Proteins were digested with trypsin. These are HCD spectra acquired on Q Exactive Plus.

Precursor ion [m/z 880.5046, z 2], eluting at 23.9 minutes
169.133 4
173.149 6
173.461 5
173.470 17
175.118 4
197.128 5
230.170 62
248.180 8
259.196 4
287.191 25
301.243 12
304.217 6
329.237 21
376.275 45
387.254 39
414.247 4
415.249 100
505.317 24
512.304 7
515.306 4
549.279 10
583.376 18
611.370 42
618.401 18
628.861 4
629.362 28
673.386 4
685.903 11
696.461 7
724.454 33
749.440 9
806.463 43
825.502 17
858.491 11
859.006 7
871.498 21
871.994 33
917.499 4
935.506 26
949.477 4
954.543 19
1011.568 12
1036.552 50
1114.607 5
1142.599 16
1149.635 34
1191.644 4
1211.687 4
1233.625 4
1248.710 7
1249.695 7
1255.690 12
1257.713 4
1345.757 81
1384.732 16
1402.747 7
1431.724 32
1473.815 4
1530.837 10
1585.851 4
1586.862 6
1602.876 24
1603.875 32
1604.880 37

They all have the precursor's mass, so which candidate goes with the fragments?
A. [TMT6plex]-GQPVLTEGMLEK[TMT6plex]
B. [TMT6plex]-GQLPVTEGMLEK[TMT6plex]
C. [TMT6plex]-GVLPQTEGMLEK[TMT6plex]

The answer is A. b and y ions matched to peaks: 23 for A, 19 for B and 16 for C.

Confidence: 99%
Interpreted peaks:
169.133,internal-PV-28
197.128,internal-PV
230.170,tag ion
259.196,a1
287.191,b1
376.275,y1
387.254,a2
415.249,b2
505.317,y2
512.304,b3
583.376,a4
611.370,b4
618.401,y3
673.386,y10^2+
696.461,a5
724.454,b5
749.440,y4
806.463,y5
825.502,b6
871.498,parent-18^2+
871.994,parent-17^2+
917.499,y6-18
935.506,y6
954.543,b7
1011.568,b8
1036.552,y7
1114.607,a9
1142.599,b9
1149.635,y8
1248.710,y9
1255.690,b10
1345.757,y10
1384.732,b11
1473.815,y11